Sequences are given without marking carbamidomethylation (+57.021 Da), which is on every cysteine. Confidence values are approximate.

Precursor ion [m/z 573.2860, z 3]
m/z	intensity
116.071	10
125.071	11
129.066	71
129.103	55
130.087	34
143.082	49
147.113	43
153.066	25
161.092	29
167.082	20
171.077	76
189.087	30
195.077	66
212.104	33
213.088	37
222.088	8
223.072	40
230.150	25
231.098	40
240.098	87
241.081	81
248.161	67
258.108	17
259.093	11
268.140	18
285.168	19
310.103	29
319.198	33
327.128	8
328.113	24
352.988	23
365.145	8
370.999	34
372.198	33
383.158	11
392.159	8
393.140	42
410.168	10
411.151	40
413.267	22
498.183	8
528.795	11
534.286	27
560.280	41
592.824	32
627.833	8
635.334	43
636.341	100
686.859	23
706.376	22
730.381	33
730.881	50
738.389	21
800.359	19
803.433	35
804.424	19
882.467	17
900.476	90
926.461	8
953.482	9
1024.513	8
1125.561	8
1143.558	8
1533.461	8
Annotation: y1 +K at 147.11, y2 +T at 248.16, y3 +A at 319.20, y5 +SQ at 534.29, y6 +T at 635.33, y7 +A at 706.38, y8 +P at 803.43, y9 +P at 900.48, y10²⁺ +R at 528.80, y11²⁺ +Q at 592.82, y12²⁺ +S at 636.34, y13²⁺ +T at 686.86, y14²⁺ +S at 730.38, b2 +EQ at 258.11, y1-H2O at 129.10, y1-NH3 at 130.09, y2-H2O at 230.15, y2-NH3²⁺ at 116.07, y9-H2O at 882.47, y12-NH3²⁺ at 627.83, b2-H2O at 240.10, b2-NH3 at 241.08, b3-H2O at 327.13, b3-NH3 at 328.11, b7-NH3 at 800.36, internal ST-CO at 161.09, internal ST-H2O at 171.08, internal ST at 189.09, internal QR at 285.17, internal SQR at 372.20, y14²⁺ iso1 at 730.88
Assignment: EQSTSQRPPATSQATK picked at isotope +1 (75%) or EQ[Deamidated]STSQRPPATSQATK (15%)
A deamidated peptide is hard to tell from a heavier isotope of the unmodified one.
Protein: 5-hydroxytryptamine receptor 3A (HTR3A, P46098)
Location: 359-374
Neutral mass: 1716.836 Da (M+1 peak)

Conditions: The specimen is from Homo sapiens. The peptides come from proteins digested with trypsin. The fragments were produced by HCD.